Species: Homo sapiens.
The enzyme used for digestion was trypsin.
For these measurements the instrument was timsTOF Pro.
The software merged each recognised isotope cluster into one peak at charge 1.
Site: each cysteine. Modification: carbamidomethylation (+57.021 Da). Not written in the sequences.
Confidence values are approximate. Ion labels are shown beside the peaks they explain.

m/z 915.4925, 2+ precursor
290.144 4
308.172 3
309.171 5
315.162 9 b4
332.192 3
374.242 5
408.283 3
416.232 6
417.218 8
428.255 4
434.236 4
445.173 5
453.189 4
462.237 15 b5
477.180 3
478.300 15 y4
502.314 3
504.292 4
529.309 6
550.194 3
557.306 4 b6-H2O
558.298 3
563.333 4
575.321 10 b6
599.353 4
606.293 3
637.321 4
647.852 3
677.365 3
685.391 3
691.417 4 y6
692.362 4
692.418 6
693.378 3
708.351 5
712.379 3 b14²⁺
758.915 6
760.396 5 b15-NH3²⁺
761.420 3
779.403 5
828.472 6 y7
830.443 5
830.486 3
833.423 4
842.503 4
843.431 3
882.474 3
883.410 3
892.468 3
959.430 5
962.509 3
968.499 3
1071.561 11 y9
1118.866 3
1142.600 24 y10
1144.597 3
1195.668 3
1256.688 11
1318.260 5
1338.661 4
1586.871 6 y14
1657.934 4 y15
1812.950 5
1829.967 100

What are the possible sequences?
ATAAFILANEHNVALFK
Match confidence: good, 90%
Competing matches: none in contention

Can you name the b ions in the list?
b4, b5, b6 and b14.

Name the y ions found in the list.
y4, y6, y7, y9, y10, y14 and y15.